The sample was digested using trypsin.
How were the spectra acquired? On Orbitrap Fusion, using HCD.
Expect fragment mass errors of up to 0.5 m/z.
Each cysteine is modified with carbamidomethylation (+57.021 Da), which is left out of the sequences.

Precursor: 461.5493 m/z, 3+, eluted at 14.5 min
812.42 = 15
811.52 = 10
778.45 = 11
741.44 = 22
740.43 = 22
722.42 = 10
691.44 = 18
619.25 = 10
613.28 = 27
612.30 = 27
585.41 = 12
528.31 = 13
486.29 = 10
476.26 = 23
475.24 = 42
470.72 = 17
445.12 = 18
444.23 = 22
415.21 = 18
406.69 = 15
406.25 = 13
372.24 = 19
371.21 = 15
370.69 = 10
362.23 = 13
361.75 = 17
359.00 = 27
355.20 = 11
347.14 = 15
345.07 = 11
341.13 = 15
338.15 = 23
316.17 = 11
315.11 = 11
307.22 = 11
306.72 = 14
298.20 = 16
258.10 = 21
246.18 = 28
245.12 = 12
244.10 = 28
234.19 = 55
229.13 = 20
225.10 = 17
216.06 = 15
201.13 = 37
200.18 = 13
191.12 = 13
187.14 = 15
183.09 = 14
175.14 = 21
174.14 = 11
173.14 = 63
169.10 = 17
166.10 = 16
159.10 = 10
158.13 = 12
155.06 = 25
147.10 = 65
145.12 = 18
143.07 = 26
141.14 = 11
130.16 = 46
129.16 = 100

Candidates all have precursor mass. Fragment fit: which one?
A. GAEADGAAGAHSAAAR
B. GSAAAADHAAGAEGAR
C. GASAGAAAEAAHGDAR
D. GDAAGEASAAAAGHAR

A

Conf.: almost certain
Annotation:
129.16,b(2)
158.13,y(1)-NH3
175.14,y(1)
246.18,y(2)
258.10,b(3)
370.69,y(8)++
406.25,y(9)++
444.23,b(5)
475.24,y(5)
612.30,y(6)
740.43,y(8)
811.52,y(9)